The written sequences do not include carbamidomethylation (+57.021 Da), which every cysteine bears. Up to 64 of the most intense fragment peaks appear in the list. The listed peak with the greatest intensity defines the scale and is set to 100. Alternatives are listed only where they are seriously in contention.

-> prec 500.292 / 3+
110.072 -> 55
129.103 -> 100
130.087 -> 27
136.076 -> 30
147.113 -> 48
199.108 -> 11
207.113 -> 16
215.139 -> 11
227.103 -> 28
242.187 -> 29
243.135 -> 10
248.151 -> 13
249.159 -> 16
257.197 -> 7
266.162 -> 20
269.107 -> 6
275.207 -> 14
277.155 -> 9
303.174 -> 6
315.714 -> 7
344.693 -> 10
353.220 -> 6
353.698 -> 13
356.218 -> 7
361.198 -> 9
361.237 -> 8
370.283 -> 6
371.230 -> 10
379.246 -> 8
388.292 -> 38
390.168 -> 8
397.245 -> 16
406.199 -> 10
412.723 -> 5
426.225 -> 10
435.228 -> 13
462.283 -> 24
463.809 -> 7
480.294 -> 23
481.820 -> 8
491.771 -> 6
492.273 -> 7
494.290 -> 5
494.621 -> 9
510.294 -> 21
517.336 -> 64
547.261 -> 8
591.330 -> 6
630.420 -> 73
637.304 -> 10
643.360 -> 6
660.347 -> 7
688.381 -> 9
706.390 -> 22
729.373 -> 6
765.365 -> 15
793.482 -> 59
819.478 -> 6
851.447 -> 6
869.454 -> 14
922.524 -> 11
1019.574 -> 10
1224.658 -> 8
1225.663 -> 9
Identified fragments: [(129.103, "y(1)-H2O"), (630.420, "y(5)"), (517.336, "y(4)"), (793.482, "y(6)"), (110.072, "imm H"), (147.113, "y(1)"), (388.292, "y(3)"), (136.076, "imm Y"), (242.187, "int. KL"), (227.103, "int. PE"), (130.087, "y(1)-NH3"), (462.283, "b(4)-H2O"), (480.294, "b(4)"), (706.390, "b(6)"), (510.294, "y(8)^2"), (266.162, "b(2)"), (249.159, "int. YL-CO"), (397.245, "y(6)^2"), (275.207, "y(2)"), (869.454, "b(7)"), (353.698, "b(6)^2"), (248.151, "b(2)-H2O"), (435.228, "b(7)^2"), (199.108, "int. TP"), (922.524, "y(7)"), (215.139, "int. LT"), (1019.574, "y(8)"), (406.199, "int. EYL"), (426.225, "b(7)-H2O^2"), (243.135, "int. LE"), (371.230, "int. ELK"), (344.693, "b(6)-H2O^2"), (494.621, "precursor-NH3^3"), (1225.663, "b(10)+i"), (688.381, "b(6)-H2O"), (277.155, "int. YL"), (361.237, "b(3)-H2O"), (1224.658, "b(10)"), (379.246, "b(3)"), (390.168, "int. PEY"), (257.197, "y(2)-H2O"), (492.273, "b(8)^2+i"), (315.714, "y(5)^2"), (356.218, "int. LEL"), (491.771, "b(8)^2"), (370.283, "y(3)-H2O"), (851.447, "b(7)-H2O"), (353.220, "int. ELK-H2O"), (494.290, "precursor-H2O^3")]
Shortlist:
* HKLTPEYLELKK 0.99
Mods: none; Elemental formula: C70H115N17O19; Theoretical neutral mass: 1497.8555 Da; Share of listed intensity explained: 89%; Source protein: Erlin-1 (ERLIN1, O75477); Species: Homo sapiens; Measured neutral mass: 1497.854 Da; Order not fixed by the main ion series: H1-K2

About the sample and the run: The origin of the sample is Homo sapiens. The protease used was trypsin. Fragmented by HCD.